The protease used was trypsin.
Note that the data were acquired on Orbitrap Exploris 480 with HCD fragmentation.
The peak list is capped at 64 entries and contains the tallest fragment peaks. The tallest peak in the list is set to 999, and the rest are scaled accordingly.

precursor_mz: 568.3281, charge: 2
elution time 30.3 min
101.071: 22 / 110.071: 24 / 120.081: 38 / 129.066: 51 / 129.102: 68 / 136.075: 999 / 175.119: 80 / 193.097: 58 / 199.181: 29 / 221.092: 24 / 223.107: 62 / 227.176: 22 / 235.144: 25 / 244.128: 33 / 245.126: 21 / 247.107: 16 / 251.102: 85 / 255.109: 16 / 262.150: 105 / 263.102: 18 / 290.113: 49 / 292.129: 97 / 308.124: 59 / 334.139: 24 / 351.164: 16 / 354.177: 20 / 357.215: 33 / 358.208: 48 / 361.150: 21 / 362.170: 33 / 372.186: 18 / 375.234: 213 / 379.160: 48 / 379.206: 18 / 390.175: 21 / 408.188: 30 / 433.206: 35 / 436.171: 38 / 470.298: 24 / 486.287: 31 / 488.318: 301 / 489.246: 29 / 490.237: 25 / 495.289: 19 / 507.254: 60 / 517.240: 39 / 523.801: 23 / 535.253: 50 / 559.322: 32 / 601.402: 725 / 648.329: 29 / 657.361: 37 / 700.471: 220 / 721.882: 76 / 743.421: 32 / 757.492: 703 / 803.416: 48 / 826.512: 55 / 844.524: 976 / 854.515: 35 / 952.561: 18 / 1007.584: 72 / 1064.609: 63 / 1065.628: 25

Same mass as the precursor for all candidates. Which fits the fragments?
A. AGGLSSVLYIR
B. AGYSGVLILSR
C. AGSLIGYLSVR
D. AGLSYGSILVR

B: AGYSGVLILSR.

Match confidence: 99%
Peaks accounted for: 175.119 y1 | 262.150 y2 | 375.234 y3 | 488.318 y4 | 601.402 y5 | 700.471 y6 | 757.492 y7 | 844.524 y8 | 1007.584 y9 | 1064.609 y10 | 129.066 b2 | 292.129 b3 | 379.160 b4 | 535.253 b6 | 648.329 b7 | 245.126 y2-NH3 | 358.208 y3-NH3 | 826.512 y8-H2O | 495.289 y9-H2O^2+ | 523.801 y10-H2O^2+ | 361.150 b4-H2O | 517.240 b6-H2O | 101.071 a2 | 351.164 a4 | 507.254 a6 | 559.322 precursor-H2O^2+ | 193.097 int GY-CO | 199.181 int LI-CO | 221.092 int GY | 223.107 int YS-CO | 227.176 int LI | 244.128 int SGV | 251.102 int YS | 290.113 int GYS-H2O | 308.124 int GYS | 357.215 int SGVL | 136.075 immonium Y